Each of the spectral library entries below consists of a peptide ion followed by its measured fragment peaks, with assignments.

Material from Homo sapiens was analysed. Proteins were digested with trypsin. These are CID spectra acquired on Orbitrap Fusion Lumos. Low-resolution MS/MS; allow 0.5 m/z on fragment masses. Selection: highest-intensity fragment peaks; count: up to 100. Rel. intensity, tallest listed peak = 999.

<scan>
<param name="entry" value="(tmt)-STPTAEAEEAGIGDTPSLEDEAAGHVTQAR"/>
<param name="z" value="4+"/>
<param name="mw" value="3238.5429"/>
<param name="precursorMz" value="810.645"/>
<ms2>
<Peak mz="330.20" intensity="37"/>
<Peak mz="408.89" intensity="29"/>
<Peak mz="418.26" intensity="20"/>
<Peak mz="444.27" intensity="64"/>
<Peak mz="458.16" intensity="12"/>
<Peak mz="499.85" intensity="12"/>
<Peak mz="508.96" intensity="117" ann="b8^2"/>
<Peak mz="564.23" intensity="22"/>
<Peak mz="565.13" intensity="11"/>
<Peak mz="573.51" intensity="227" ann="b9^2"/>
<Peak mz="574.33" intensity="14"/>
<Peak mz="599.94" intensity="65"/>
<Peak mz="609.02" intensity="334" ann="b10^2"/>
<Peak mz="609.92" intensity="20"/>
<Peak mz="616.34" intensity="21" ann="b4"/>
<Peak mz="628.52" intensity="39"/>
<Peak mz="637.57" intensity="820" ann="b11^2"/>
<Peak mz="650.82" intensity="12"/>
<Peak mz="669.47" intensity="10"/>
<Peak mz="680.11" intensity="34"/>
<Peak mz="685.10" intensity="44"/>
<Peak mz="687.44" intensity="40" ann="b5"/>
<Peak mz="688.36" intensity="12" ann="b5 13C"/>
<Peak mz="693.26" intensity="11"/>
<Peak mz="694.10" intensity="476" ann="b12^2"/>
<Peak mz="694.98" intensity="26"/>
<Peak mz="708.75" intensity="12"/>
<Peak mz="722.55" intensity="278" ann="b13^2"/>
<Peak mz="723.39" intensity="18"/>
<Peak mz="735.34" intensity="43"/>
<Peak mz="736.46" intensity="13"/>
<Peak mz="742.17" intensity="13"/>
<Peak mz="774.97" intensity="14"/>
<Peak mz="779.32" intensity="13"/>
<Peak mz="780.52" intensity="13"/>
<Peak mz="785.34" intensity="12"/>
<Peak mz="788.67" intensity="10"/>
<Peak mz="791.23" intensity="195" ann="y15^2"/>
<Peak mz="792.91" intensity="12"/>
<Peak mz="801.88" intensity="39"/>
<Peak mz="816.51" intensity="95" ann="b6"/>
<Peak mz="817.45" intensity="39" ann="b6 13C"/>
<Peak mz="830.75" intensity="78"/>
<Peak mz="841.76" intensity="102" ann="y16^2"/>
<Peak mz="886.56" intensity="18"/>
<Peak mz="887.43" intensity="65" ann="b7"/>
<Peak mz="888.41" intensity="33" ann="b7 13C"/>
<Peak mz="890.19" intensity="78"/>
<Peak mz="898.95" intensity="305" ann="y17^2"/>
<Peak mz="899.58" intensity="400"/>
<Peak mz="918.82" intensity="253" ann="y18-H2O^2 or y18-NH3^2"/>
<Peak mz="927.38" intensity="619" ann="y18^2"/>
<Peak mz="928.00" intensity="999"/>
<Peak mz="929.22" intensity="15"/>
<Peak mz="975.22" intensity="44"/>
<Peak mz="984.33" intensity="215" ann="y19^2"/>
<Peak mz="985.46" intensity="14"/>
<Peak mz="1003.40" intensity="30"/>
<Peak mz="1004.00" intensity="63"/>
<Peak mz="1012.45" intensity="191" ann="y20^2"/>
<Peak mz="1013.08" intensity="365"/>
<Peak mz="1016.51" intensity="33" ann="b8"/>
<Peak mz="1017.45" intensity="20" ann="b8 13C"/>
<Peak mz="1028.68" intensity="10"/>
<Peak mz="1035.88" intensity="10"/>
<Peak mz="1039.16" intensity="16"/>
<Peak mz="1048.44" intensity="102" ann="y21^2"/>
<Peak mz="1112.91" intensity="22" ann="y22^2"/>
<Peak mz="1145.51" intensity="18"/>
<Peak mz="1146.49" intensity="12"/>
<Peak mz="1216.61" intensity="10"/>
<Peak mz="1273.66" intensity="50" ann="b11"/>
<Peak mz="1274.60" intensity="26" ann="b11 13C"/>
</ms2>
</scan>
ID confidence: high, 99%

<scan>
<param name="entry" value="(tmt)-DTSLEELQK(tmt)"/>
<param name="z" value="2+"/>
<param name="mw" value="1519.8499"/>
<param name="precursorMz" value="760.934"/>
<ms2>
<Peak mz="230.24" intensity="156"/>
<Peak mz="273.27" intensity="82"/>
<Peak mz="345.24" intensity="470" ann="b1"/>
<Peak mz="375.33" intensity="36"/>
<Peak mz="376.29" intensity="596" ann="y1"/>
<Peak mz="402.31" intensity="53"/>
<Peak mz="410.20" intensity="59"/>
<Peak mz="418.24" intensity="118" ann="a2"/>
<Peak mz="446.33" intensity="175" ann="b2"/>
<Peak mz="486.38" intensity="45"/>
<Peak mz="487.35" intensity="117" ann="y2-NH3"/>
<Peak mz="489.33" intensity="64"/>
<Peak mz="504.39" intensity="489" ann="y2"/>
<Peak mz="505.31" intensity="97"/>
<Peak mz="513.38" intensity="55"/>
<Peak mz="515.35" intensity="75" ann="b3-H2O"/>
<Peak mz="531.27" intensity="53"/>
<Peak mz="533.36" intensity="343" ann="b3"/>
<Peak mz="592.45" intensity="47"/>
<Peak mz="597.91" intensity="71"/>
<Peak mz="616.51" intensity="48"/>
<Peak mz="617.48" intensity="805" ann="y3"/>
<Peak mz="618.45" intensity="171" ann="y3 13C"/>
<Peak mz="620.41" intensity="84"/>
<Peak mz="628.44" intensity="110" ann="b4-H2O"/>
<Peak mz="646.42" intensity="424" ann="b4"/>
<Peak mz="647.35" intensity="50" ann="b4 13C"/>
<Peak mz="664.49" intensity="40"/>
<Peak mz="682.21" intensity="150"/>
<Peak mz="683.24" intensity="66"/>
<Peak mz="684.02" intensity="90"/>
<Peak mz="689.89" intensity="100"/>
<Peak mz="712.36" intensity="42"/>
<Peak mz="720.99" intensity="43"/>
<Peak mz="723.11" intensity="50"/>
<Peak mz="724.99" intensity="194"/>
<Peak mz="728.25" intensity="107"/>
<Peak mz="729.04" intensity="365"/>
<Peak mz="730.07" intensity="176"/>
<Peak mz="731.23" intensity="161"/>
<Peak mz="733.41" intensity="41"/>
<Peak mz="735.78" intensity="41"/>
<Peak mz="736.91" intensity="108"/>
<Peak mz="738.15" intensity="150"/>
<Peak mz="739.01" intensity="452"/>
<Peak mz="739.93" intensity="161"/>
<Peak mz="741.15" intensity="74"/>
<Peak mz="743.17" intensity="208"/>
<Peak mz="744.21" intensity="78"/>
<Peak mz="744.99" intensity="52"/>
<Peak mz="746.51" intensity="637" ann="y4"/>
<Peak mz="747.49" intensity="86" ann="y4 13C"/>
<Peak mz="752.14" intensity="999" ann="p-H2O^2"/>
<Peak mz="753.22" intensity="37"/>
<Peak mz="775.47" intensity="562" ann="b5"/>
<Peak mz="776.44" intensity="40" ann="b5 13C"/>
<Peak mz="793.63" intensity="37"/>
<Peak mz="850.50" intensity="46"/>
<Peak mz="857.57" intensity="120" ann="y5-H2O"/>
<Peak mz="875.61" intensity="561" ann="y5"/>
<Peak mz="876.55" intensity="109" ann="y5 13C"/>
<Peak mz="888.85" intensity="45"/>
<Peak mz="901.57" intensity="264"/>
<Peak mz="903.80" intensity="56"/>
<Peak mz="904.53" intensity="897" ann="b6"/>
<Peak mz="945.00" intensity="60"/>
<Peak mz="953.43" intensity="53"/>
<Peak mz="988.64" intensity="321" ann="y6"/>
<Peak mz="989.56" intensity="94" ann="y6 13C"/>
<Peak mz="1017.58" intensity="555" ann="b7"/>
<Peak mz="1018.58" intensity="70" ann="b7 13C"/>
<Peak mz="1034.62" intensity="63"/>
<Peak mz="1057.80" intensity="40" ann="y7-H2O"/>
<Peak mz="1062.19" intensity="124"/>
<Peak mz="1063.33" intensity="94"/>
<Peak mz="1075.70" intensity="452" ann="y7"/>
<Peak mz="1111.80" intensity="156"/>
<Peak mz="1117.70" intensity="46" ann="a8"/>
<Peak mz="1145.70" intensity="597" ann="b8"/>
<Peak mz="1146.64" intensity="81" ann="b8 13C"/>
<Peak mz="1158.77" intensity="68" ann="y8-H2O"/>
<Peak mz="1162.63" intensity="56"/>
<Peak mz="1163.68" intensity="214"/>
<Peak mz="1176.77" intensity="679" ann="y8"/>
<Peak mz="1178.01" intensity="37"/>
<Peak mz="1194.74" intensity="57"/>
<Peak mz="1273.75" intensity="57"/>
<Peak mz="1291.81" intensity="344"/>
<Peak mz="1344.79" intensity="58"/>
<Peak mz="1345.79" intensity="128"/>
<Peak mz="1346.80" intensity="89"/>
<Peak mz="1347.73" intensity="50"/>
<Peak mz="1348.79" intensity="94"/>
<Peak mz="1362.84" intensity="674"/>
<Peak mz="1363.79" intensity="834"/>
<Peak mz="1364.82" intensity="330"/>
<Peak mz="1365.82" intensity="488"/>
<Peak mz="1366.79" intensity="540"/>
<Peak mz="1367.74" intensity="46"/>
<Peak mz="1392.64" intensity="46"/>
</ms2>
</scan>
ID confidence: high, 99%

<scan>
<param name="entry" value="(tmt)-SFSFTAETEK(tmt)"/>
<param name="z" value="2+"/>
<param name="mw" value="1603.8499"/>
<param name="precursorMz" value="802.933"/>
<ms2>
<Peak mz="230.23" intensity="95"/>
<Peak mz="317.24" intensity="142" ann="b1"/>
<Peak mz="376.34" intensity="513" ann="y1"/>
<Peak mz="377.30" intensity="111" ann="y1 13C"/>
<Peak mz="436.32" intensity="84" ann="a2"/>
<Peak mz="464.30" intensity="171" ann="b2"/>
<Peak mz="465.31" intensity="71" ann="b2 13C"/>
<Peak mz="505.38" intensity="130" ann="y2"/>
<Peak mz="506.35" intensity="64"/>
<Peak mz="523.38" intensity="77" ann="a3"/>
<Peak mz="534.41" intensity="53"/>
<Peak mz="551.39" intensity="240" ann="b3"/>
<Peak mz="552.32" intensity="160"/>
<Peak mz="572.47" intensity="47"/>
<Peak mz="573.39" intensity="68"/>
<Peak mz="606.43" intensity="495" ann="y3"/>
<Peak mz="607.41" intensity="336"/>
<Peak mz="652.60" intensity="47"/>
<Peak mz="670.40" intensity="106" ann="a4"/>
<Peak mz="671.46" intensity="96"/>
<Peak mz="672.46" intensity="106"/>
<Peak mz="680.44" intensity="99" ann="b4-H2O"/>
<Peak mz="681.46" intensity="85"/>
<Peak mz="689.24" intensity="54"/>
<Peak mz="698.45" intensity="310" ann="b4"/>
<Peak mz="699.50" intensity="272"/>
<Peak mz="700.63" intensity="45"/>
<Peak mz="704.41" intensity="58"/>
<Peak mz="717.49" intensity="64" ann="y4-H2O"/>
<Peak mz="723.45" intensity="48"/>
<Peak mz="724.72" intensity="136"/>
<Peak mz="725.72" intensity="68"/>
<Peak mz="726.62" intensity="91"/>
<Peak mz="735.51" intensity="260" ann="y4"/>
<Peak mz="736.47" intensity="156" ann="y4 13C"/>
<Peak mz="737.47" intensity="52"/>
<Peak mz="739.52" intensity="66"/>
<Peak mz="740.52" intensity="71"/>
<Peak mz="745.64" intensity="48"/>
<Peak mz="752.05" intensity="182"/>
<Peak mz="755.41" intensity="103"/>
<Peak mz="756.48" intensity="145"/>
<Peak mz="758.14" intensity="55"/>
<Peak mz="759.62" intensity="53"/>
<Peak mz="762.96" intensity="48"/>
<Peak mz="766.27" intensity="48"/>
<Peak mz="767.41" intensity="82"/>
<Peak mz="770.64" intensity="54"/>
<Peak mz="771.76" intensity="999"/>
<Peak mz="772.58" intensity="187"/>
<Peak mz="773.40" intensity="84"/>
<Peak mz="774.57" intensity="48"/>
<Peak mz="776.55" intensity="51"/>
<Peak mz="779.49" intensity="94"/>
<Peak mz="780.61" intensity="103"/>
<Peak mz="781.53" intensity="583" ann="b5-H2O"/>
<Peak mz="782.36" intensity="170" ann="b5-H2O 13C"/>
<Peak mz="783.33" intensity="58"/>
<Peak mz="785.49" intensity="372"/>
<Peak mz="786.57" intensity="88"/>
<Peak mz="788.55" intensity="136" ann="y5-H2O"/>
<Peak mz="791.55" intensity="47"/>
<Peak mz="792.46" intensity="48"/>
<Peak mz="794.55" intensity="898"/>
<Peak mz="807.55" intensity="53"/>
<Peak mz="853.45" intensity="70"/>
<Peak mz="866.55" intensity="76"/>
<Peak mz="870.53" intensity="116" ann="b6"/>
<Peak mz="871.54" intensity="176"/>
<Peak mz="907.58" intensity="314" ann="y6"/>
<Peak mz="908.58" intensity="389"/>
<Peak mz="972.58" intensity="58"/>
<Peak mz="999.59" intensity="222" ann="b7"/>
<Peak mz="1000.58" intensity="449"/>
<Peak mz="1054.64" intensity="141" ann="y7"/>
<Peak mz="1055.67" intensity="255"/>
<Peak mz="1100.68" intensity="64" ann="b8"/>
<Peak mz="1101.63" intensity="158"/>
<Peak mz="1141.73" intensity="136" ann="y8"/>
<Peak mz="1142.68" intensity="357"/>
<Peak mz="1202.65" intensity="47"/>
<Peak mz="1212.64" intensity="133"/>
<Peak mz="1229.64" intensity="105" ann="b9"/>
<Peak mz="1230.67" intensity="440"/>
<Peak mz="1248.73" intensity="138"/>
<Peak mz="1288.76" intensity="76" ann="y9"/>
<Peak mz="1289.79" intensity="354"/>
<Peak mz="1358.72" intensity="46"/>
<Peak mz="1375.86" intensity="80"/>
<Peak mz="1376.82" intensity="392"/>
<Peak mz="1429.88" intensity="58"/>
<Peak mz="1430.76" intensity="101"/>
<Peak mz="1431.76" intensity="81"/>
<Peak mz="1432.73" intensity="53"/>
<Peak mz="1433.83" intensity="81"/>
<Peak mz="1447.82" intensity="659"/>
<Peak mz="1448.83" intensity="642"/>
<Peak mz="1449.83" intensity="254"/>
<Peak mz="1450.83" intensity="493"/>
<Peak mz="1451.77" intensity="444"/>
</ms2>
</scan>
ID confidence: high, 99%

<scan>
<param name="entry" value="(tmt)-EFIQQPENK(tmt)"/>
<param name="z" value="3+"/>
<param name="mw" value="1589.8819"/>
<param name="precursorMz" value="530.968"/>
<ms2>
<Peak mz="233.17" intensity="43"/>
<Peak mz="261.14" intensity="28"/>
<Peak mz="267.08" intensity="32"/>
<Peak mz="288.19" intensity="25"/>
<Peak mz="300.24" intensity="83"/>
<Peak mz="316.21" intensity="30"/>
<Peak mz="319.20" intensity="90"/>
<Peak mz="327.02" intensity="27"/>
<Peak mz="333.20" intensity="450"/>
<Peak mz="343.33" intensity="40"/>
<Peak mz="356.71" intensity="85"/>
<Peak mz="358.76" intensity="130" ann="y4^2"/>
<Peak mz="376.32" intensity="130" ann="y1"/>
<Peak mz="377.29" intensity="51"/>
<Peak mz="383.08" intensity="43"/>
<Peak mz="384.29" intensity="23"/>
<Peak mz="392.64" intensity="28"/>
<Peak mz="403.41" intensity="28"/>
<Peak mz="404.75" intensity="26"/>
<Peak mz="406.68" intensity="150"/>
<Peak mz="411.59" intensity="31"/>
<Peak mz="413.57" intensity="52"/>
<Peak mz="444.27" intensity="48"/>
<Peak mz="459.56" intensity="66"/>
<Peak mz="462.28" intensity="77"/>
<Peak mz="463.30" intensity="44"/>
<Peak mz="467.72" intensity="69"/>
<Peak mz="468.37" intensity="137"/>
<Peak mz="469.60" intensity="64"/>
<Peak mz="470.29" intensity="69"/>
<Peak mz="471.35" intensity="64"/>
<Peak mz="475.12" intensity="30"/>
<Peak mz="477.84" intensity="60"/>
<Peak mz="479.47" intensity="52"/>
<Peak mz="486.79" intensity="656" ann="y6^2 or b6^2"/>
<Peak mz="487.40" intensity="79"/>
<Peak mz="489.40" intensity="54"/>
<Peak mz="490.40" intensity="40"/>
<Peak mz="496.81" intensity="27"/>
<Peak mz="500.48" intensity="26"/>
<Peak mz="506.40" intensity="398" ann="b2"/>
<Peak mz="507.37" intensity="33" ann="b2 13C"/>
<Peak mz="513.12" intensity="256"/>
<Peak mz="513.73" intensity="24"/>
<Peak mz="516.04" intensity="77"/>
<Peak mz="519.19" intensity="51"/>
<Peak mz="520.76" intensity="80"/>
<Peak mz="521.98" intensity="999"/>
<Peak mz="525.10" intensity="134" ann="p-H2O^3"/>
<Peak mz="543.44" intensity="93" ann="y7^2"/>
<Peak mz="544.48" intensity="38"/>
<Peak mz="551.61" intensity="137" ann="b7^2"/>
<Peak mz="552.41" intensity="84"/>
<Peak mz="559.53" intensity="26"/>
<Peak mz="560.40" intensity="26"/>
<Peak mz="561.39" intensity="26"/>
<Peak mz="562.99" intensity="34"/>
<Peak mz="565.38" intensity="174"/>
<Peak mz="576.50" intensity="23"/>
<Peak mz="581.29" intensity="28"/>
<Peak mz="599.34" intensity="378" ann="b8-H2O^2"/>
<Peak mz="600.35" intensity="26"/>
<Peak mz="608.20" intensity="161"/>
<Peak mz="615.92" intensity="55"/>
<Peak mz="618.56" intensity="24"/>
<Peak mz="619.45" intensity="891" ann="y3 or b3"/>
<Peak mz="620.48" intensity="67"/>
<Peak mz="629.97" intensity="782"/>
<Peak mz="640.36" intensity="38"/>
<Peak mz="652.42" intensity="49"/>
<Peak mz="653.53" intensity="24"/>
<Peak mz="655.43" intensity="23"/>
<Peak mz="656.41" intensity="68"/>
<Peak mz="657.46" intensity="27"/>
<Peak mz="665.53" intensity="46"/>
<Peak mz="667.37" intensity="111"/>
<Peak mz="669.70" intensity="25"/>
<Peak mz="673.40" intensity="40"/>
<Peak mz="674.34" intensity="37"/>
<Peak mz="694.36" intensity="50"/>
<Peak mz="709.06" intensity="55"/>
<Peak mz="712.42" intensity="316"/>
<Peak mz="713.37" intensity="32"/>
<Peak mz="722.94" intensity="88"/>
<Peak mz="731.99" intensity="136"/>
<Peak mz="765.54" intensity="28"/>
<Peak mz="780.50" intensity="161"/>
<Peak mz="805.49" intensity="23"/>
<Peak mz="821.54" intensity="30"/>
<Peak mz="822.53" intensity="51"/>
<Peak mz="826.49" intensity="55"/>
<Peak mz="827.55" intensity="22"/>
<Peak mz="875.52" intensity="150" ann="b5"/>
<Peak mz="879.62" intensity="266"/>
<Peak mz="880.67" intensity="24"/>
<Peak mz="927.61" intensity="100"/>
<Peak mz="935.55" intensity="23"/>
<Peak mz="972.57" intensity="205" ann="y6 or b6"/>
<Peak mz="973.50" intensity="32"/>
<Peak mz="992.69" intensity="118"/>
</ms2>
</scan>
ID confidence: high, 98%

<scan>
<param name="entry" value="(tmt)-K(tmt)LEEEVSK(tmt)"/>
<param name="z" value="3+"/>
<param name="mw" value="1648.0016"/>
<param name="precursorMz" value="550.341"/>
<ms2>
<Peak mz="230.20" intensity="95"/>
<Peak mz="280.34" intensity="53"/>
<Peak mz="294.30" intensity="65" ann="b1^2"/>
<Peak mz="305.26" intensity="11"/>
<Peak mz="336.86" intensity="59"/>
<Peak mz="350.77" intensity="57" ann="b2^2"/>
<Peak mz="359.60" intensity="13"/>
<Peak mz="376.39" intensity="100" ann="y1"/>
<Peak mz="377.43" intensity="12" ann="y1 13C"/>
<Peak mz="393.33" intensity="14"/>
<Peak mz="401.42" intensity="96"/>
<Peak mz="414.75" intensity="12"/>
<Peak mz="415.45" intensity="391" ann="b3^2"/>
<Peak mz="424.37" intensity="11"/>
<Peak mz="429.38" intensity="10"/>
<Peak mz="432.56" intensity="11"/>
<Peak mz="433.44" intensity="12"/>
<Peak mz="445.30" intensity="13"/>
<Peak mz="462.56" intensity="14"/>
<Peak mz="463.44" intensity="322" ann="y2"/>
<Peak mz="464.68" intensity="59"/>
<Peak mz="465.89" intensity="132"/>
<Peak mz="471.25" intensity="15"/>
<Peak mz="479.96" intensity="369" ann="b4^2"/>
<Peak mz="486.45" intensity="48"/>
<Peak mz="488.82" intensity="10"/>
<Peak mz="498.89" intensity="12"/>
<Peak mz="501.16" intensity="13"/>
<Peak mz="504.14" intensity="12"/>
<Peak mz="505.26" intensity="11"/>
<Peak mz="511.64" intensity="11"/>
<Peak mz="514.36" intensity="14"/>
<Peak mz="515.49" intensity="22"/>
<Peak mz="517.40" intensity="21"/>
<Peak mz="518.47" intensity="244"/>
<Peak mz="520.38" intensity="11"/>
<Peak mz="522.49" intensity="17"/>
<Peak mz="523.69" intensity="16"/>
<Peak mz="526.44" intensity="190"/>
<Peak mz="529.33" intensity="28"/>
<Peak mz="530.46" intensity="746"/>
<Peak mz="532.41" intensity="49"/>
<Peak mz="533.57" intensity="37"/>
<Peak mz="534.49" intensity="13"/>
<Peak mz="535.45" intensity="38" ann="b5-H2O^2"/>
<Peak mz="536.46" intensity="18"/>
<Peak mz="537.82" intensity="34"/>
<Peak mz="538.58" intensity="16"/>
<Peak mz="539.34" intensity="20"/>
<Peak mz="540.35" intensity="20"/>
<Peak mz="541.52" intensity="64"/>
<Peak mz="543.74" intensity="10"/>
<Peak mz="544.49" intensity="432"/>
<Peak mz="562.47" intensity="178" ann="y3"/>
<Peak mz="563.45" intensity="27" ann="y3 13C"/>
<Peak mz="580.09" intensity="71"/>
<Peak mz="587.56" intensity="30" ann="b1"/>
<Peak mz="594.03" intensity="264" ann="b6^2"/>
<Peak mz="602.76" intensity="13"/>
<Peak mz="623.57" intensity="13"/>
<Peak mz="628.46" intensity="20"/>
<Peak mz="637.53" intensity="103" ann="b7^2"/>
<Peak mz="646.53" intensity="99"/>
<Peak mz="661.55" intensity="12"/>
<Peak mz="666.80" intensity="11"/>
<Peak mz="668.01" intensity="16"/>
<Peak mz="671.30" intensity="15"/>
<Peak mz="672.49" intensity="12"/>
<Peak mz="673.53" intensity="28" ann="y4-H2O"/>
<Peak mz="674.59" intensity="12" ann="y4-H2O 13C"/>
<Peak mz="691.51" intensity="165" ann="y4"/>
<Peak mz="692.47" intensity="21" ann="y4 13C"/>
<Peak mz="701.48" intensity="18"/>
<Peak mz="710.61" intensity="160"/>
<Peak mz="724.37" intensity="15"/>
<Peak mz="728.50" intensity="11"/>
<Peak mz="730.03" intensity="11"/>
<Peak mz="731.54" intensity="12"/>
<Peak mz="737.60" intensity="170"/>
<Peak mz="739.01" intensity="91"/>
<Peak mz="746.07" intensity="505"/>
<Peak mz="746.67" intensity="910"/>
<Peak mz="747.75" intensity="999"/>
<Peak mz="760.80" intensity="19"/>
<Peak mz="761.82" intensity="15"/>
<Peak mz="802.50" intensity="25" ann="y5-H2O"/>
<Peak mz="820.55" intensity="160" ann="y5"/>
<Peak mz="821.56" intensity="19" ann="y5 13C"/>
<Peak mz="829.62" intensity="20" ann="b3"/>
<Peak mz="930.68" intensity="11"/>
<Peak mz="931.61" intensity="11"/>
<Peak mz="949.58" intensity="42" ann="y6"/>
<Peak mz="958.64" intensity="15"/>
<Peak mz="1062.71" intensity="44" ann="y7"/>
<Peak mz="1087.71" intensity="29" ann="b5"/>
<Peak mz="1186.79" intensity="27" ann="b6"/>
<Peak mz="1332.86" intensity="21"/>
<Peak mz="1334.86" intensity="21"/>
<Peak mz="1338.84" intensity="14"/>
<Peak mz="1340.82" intensity="12"/>
</ms2>
</scan>
ID confidence: high, 99%